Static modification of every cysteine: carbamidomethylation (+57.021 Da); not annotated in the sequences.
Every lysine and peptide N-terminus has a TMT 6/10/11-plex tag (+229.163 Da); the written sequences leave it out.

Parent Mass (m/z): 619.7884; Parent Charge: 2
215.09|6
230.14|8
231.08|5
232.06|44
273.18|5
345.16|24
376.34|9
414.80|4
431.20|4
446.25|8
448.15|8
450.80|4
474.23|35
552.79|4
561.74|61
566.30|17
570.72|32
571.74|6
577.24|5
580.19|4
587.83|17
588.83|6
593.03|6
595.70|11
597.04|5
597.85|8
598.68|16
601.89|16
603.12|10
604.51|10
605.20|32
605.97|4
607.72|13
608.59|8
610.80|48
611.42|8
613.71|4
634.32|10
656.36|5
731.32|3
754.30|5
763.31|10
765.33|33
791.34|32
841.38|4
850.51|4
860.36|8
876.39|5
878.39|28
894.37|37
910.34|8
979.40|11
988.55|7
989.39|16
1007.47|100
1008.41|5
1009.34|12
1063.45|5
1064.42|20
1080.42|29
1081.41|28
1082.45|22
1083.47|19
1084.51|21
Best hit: DEMWSEGR
Probability: 0.99
Also possible: none found
Calculated mass: 1237.5600 Da
Error: +1.8 ppm
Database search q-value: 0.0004
Protein: Isoform 2 of Periphilin-1 (PPHLN1, Q8NEY8-2)
Protein positions: 6-13
Residues the ladder does not order: none
Identified fragments: {"232.06": "y2", "634.32": "y5", "765.33": "y6", "894.37": "y7", "345.16": "b1", "474.23": "b2", "605.20": "b3", "791.34": "b4", "878.39": "b5", "1007.47": "b6", "1064.42": "b7", "215.09": "y2-NH3", "431.20": "y4-NH3", "876.39": "y7-H2O", "860.36": "b5-H2O", "989.39": "b6-H2O", "446.25": "a2", "577.24": "a3", "763.31": "a4", "979.40": "a6", "610.80": "precursor-H2O^2", "1008.41": "b6 iso1"}

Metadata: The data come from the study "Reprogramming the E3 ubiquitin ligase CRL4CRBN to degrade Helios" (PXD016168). This one is from Homo sapiens. Conditions of this sample: run type: fraction series; strain: Jurkat; material: cells; health: T-cell acute lymphoblastic leukemia cell line; time: 4 hours; tmt channels: vehicle (DMSO) x3, ALV1 1 µM, ALV2 1 µM; fraction: 2. The digestion used trypsin. The instrument in this experiment was Orbitrap Fusion Lumos; ions were fragmented by CID. Fragment m/z values are accurate only to about 0.5.